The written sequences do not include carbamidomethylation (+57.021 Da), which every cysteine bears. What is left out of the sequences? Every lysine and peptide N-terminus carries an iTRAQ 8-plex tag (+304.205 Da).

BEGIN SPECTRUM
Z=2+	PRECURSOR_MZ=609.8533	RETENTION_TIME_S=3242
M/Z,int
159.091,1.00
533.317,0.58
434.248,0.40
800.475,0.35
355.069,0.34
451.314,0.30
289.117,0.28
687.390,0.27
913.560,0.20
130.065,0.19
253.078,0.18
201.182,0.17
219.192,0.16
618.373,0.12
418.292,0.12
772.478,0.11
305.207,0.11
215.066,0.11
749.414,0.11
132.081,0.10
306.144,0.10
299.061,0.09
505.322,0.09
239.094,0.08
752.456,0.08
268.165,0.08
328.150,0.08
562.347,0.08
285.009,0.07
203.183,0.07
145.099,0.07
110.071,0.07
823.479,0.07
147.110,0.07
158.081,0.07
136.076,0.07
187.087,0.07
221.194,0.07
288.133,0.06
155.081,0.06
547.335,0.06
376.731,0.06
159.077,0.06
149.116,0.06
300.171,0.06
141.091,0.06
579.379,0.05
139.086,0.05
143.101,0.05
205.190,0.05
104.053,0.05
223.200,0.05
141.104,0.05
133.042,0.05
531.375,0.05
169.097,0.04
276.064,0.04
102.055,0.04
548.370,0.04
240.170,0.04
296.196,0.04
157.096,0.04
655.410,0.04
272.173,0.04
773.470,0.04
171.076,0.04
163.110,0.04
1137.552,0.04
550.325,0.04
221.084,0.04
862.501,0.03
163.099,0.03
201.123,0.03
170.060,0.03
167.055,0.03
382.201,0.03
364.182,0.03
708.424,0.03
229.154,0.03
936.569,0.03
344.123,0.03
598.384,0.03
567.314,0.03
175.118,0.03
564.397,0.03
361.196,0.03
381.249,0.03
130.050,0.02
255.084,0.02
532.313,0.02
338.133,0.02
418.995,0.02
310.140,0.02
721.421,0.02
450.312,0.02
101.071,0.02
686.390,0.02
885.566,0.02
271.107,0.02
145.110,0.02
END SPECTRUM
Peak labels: y2 (306.144); y4 (532.313); y6 (686.390); b1 (434.248); b2 (533.317); b4 (687.390); b5 (800.475); b6 (913.560); y1-H2O (102.055); y2-H2O (288.133); a2 (505.322); a5 (772.478); a6 (885.566); int(PGI) (268.165); int(PGIL) (381.249); immonium W (159.091); intact tag (305.207)
Top hit: EVPGILWT
ID confidence: 90%
Modifications: only the fixed ones; Elemental formula: C51[13C]7H91N12[15N]O15; Theoretical neutral mass: 1217.6963 Da; Error: -3.5 ppm; Intensity explained: 39%; Backbone bonds with an ion: 5 of 7; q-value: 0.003; Specificity: one end was not made by the enzyme; Stretches of unproven order: P3-G4, W7-T8

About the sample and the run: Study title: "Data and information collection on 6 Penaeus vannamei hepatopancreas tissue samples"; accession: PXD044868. Sample organism: Penaeus vannamei. Digest: trypsin. Run on Q Exactive HF.